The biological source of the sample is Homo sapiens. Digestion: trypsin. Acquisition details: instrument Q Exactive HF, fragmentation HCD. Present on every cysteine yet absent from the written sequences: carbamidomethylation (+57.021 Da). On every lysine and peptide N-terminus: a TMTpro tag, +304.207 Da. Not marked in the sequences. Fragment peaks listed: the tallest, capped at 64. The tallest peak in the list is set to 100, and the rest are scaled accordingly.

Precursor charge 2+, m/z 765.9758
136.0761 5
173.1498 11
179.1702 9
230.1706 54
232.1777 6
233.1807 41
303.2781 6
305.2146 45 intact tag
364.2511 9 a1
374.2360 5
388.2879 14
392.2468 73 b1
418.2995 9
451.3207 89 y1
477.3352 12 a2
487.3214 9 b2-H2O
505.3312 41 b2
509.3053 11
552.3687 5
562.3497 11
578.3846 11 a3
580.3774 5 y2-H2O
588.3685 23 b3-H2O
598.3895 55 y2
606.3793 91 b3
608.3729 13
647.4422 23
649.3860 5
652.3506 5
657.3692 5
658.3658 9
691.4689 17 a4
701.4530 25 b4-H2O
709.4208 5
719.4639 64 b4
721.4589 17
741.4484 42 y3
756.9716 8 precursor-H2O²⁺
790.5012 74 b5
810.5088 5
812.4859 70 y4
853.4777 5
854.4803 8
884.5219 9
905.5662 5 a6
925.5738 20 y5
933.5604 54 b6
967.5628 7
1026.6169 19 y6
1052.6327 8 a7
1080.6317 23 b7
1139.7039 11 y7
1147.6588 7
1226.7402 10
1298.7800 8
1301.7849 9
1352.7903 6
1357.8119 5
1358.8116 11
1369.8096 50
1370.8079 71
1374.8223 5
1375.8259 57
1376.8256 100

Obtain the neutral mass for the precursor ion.
It is 1529.937 Da, since (m/z − 1.00728) × 2 gives that value.

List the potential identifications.
  SLTIAE[+14.0157]FK - 90%

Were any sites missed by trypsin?
No site was missed.

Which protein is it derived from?
Tubulin-folding cofactor B (TBCB, Q99426), residues 31 to 38.

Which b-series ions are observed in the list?
b1, b2, b3, b4, b5, b6 and b7.